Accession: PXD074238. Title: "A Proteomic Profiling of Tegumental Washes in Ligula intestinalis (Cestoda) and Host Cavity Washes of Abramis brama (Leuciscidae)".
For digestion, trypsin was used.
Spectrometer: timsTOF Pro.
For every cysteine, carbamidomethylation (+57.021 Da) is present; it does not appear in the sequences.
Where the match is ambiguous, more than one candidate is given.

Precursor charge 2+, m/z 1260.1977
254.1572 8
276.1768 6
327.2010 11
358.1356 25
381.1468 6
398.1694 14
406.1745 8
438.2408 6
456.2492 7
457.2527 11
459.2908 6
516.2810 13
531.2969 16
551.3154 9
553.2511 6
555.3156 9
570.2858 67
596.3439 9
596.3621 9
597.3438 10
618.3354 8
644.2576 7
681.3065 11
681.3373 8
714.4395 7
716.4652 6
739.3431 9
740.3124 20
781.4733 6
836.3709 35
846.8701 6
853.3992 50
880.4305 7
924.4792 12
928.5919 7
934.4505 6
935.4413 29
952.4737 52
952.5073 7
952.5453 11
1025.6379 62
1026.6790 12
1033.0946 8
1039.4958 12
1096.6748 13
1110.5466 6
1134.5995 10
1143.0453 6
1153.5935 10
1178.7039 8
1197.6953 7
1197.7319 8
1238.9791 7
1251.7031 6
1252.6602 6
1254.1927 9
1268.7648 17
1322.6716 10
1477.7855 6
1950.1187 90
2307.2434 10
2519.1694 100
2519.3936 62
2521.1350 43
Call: IVNENPGEVSLVATAPLTNVALAVK
Estimated confidence: very strong
PTMs: none
Molecular formula: C112H191N29O36
Calculated mass: 2518.4007 Da
Explained intensity: 57%
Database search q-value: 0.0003
Observed mass: 2518.381 Da
Explained peaks:
254.1572 8 n/a
276.1768 6 n/a
327.2010 11 b3
358.1356 25 internal NEN
381.1468 6 n/a
398.1694 14 n/a
406.1745 8 n/a
438.2408 6 b4-H2O
456.2492 7 b4
457.2527 11 n/a
459.2908 6 n/a
516.2810 13 n/a
531.2969 16 n/a
551.3154 9 n/a
553.2511 6 b5-NH3
555.3156 9 n/a
570.2858 67 b5
596.3439 9 n/a
596.3621 9 n/a
597.3438 10 n/a
618.3354 8 n/a
644.2576 7 n/a
681.3065 11 n/a
681.3373 8 n/a
714.4395 7 y7
716.4652 6 n/a
739.3431 9 n/a
740.3124 20 n/a
781.4733 6 n/a
836.3709 35 b8-NH3
846.8701 6 n/a
853.3992 50 b8
880.4305 7 n/a
924.4792 12 a9
928.5919 7 y9
934.4505 6 b9-H2O
935.4413 29 b9-NH3
952.4737 52 b9
952.5073 7 n/a
952.5453 11 n/a
1025.6379 62 y10
1026.6790 12 n/a
1033.0946 8 n/a
1039.4958 12 b10
1096.6748 13 y11
1110.5466 6 n/a
1134.5995 10 b11-H2O
1143.0453 6 n/a
1153.5935 10 n/a
1178.7039 8 n/a
1197.6953 7 n/a
1197.7319 8 y12
1238.9791 7 n/a
1251.7031 6 precursor-NH3(2+)
1252.6602 6 n/a
1254.1927 9 n/a
1268.7648 17 y13
1322.6716 10 b13
1477.7855 6 n/a
1950.1187 90 y20
2307.2434 10 y23
2519.1694 100 n/a
2519.3936 62 precursor
2521.1350 43 n/a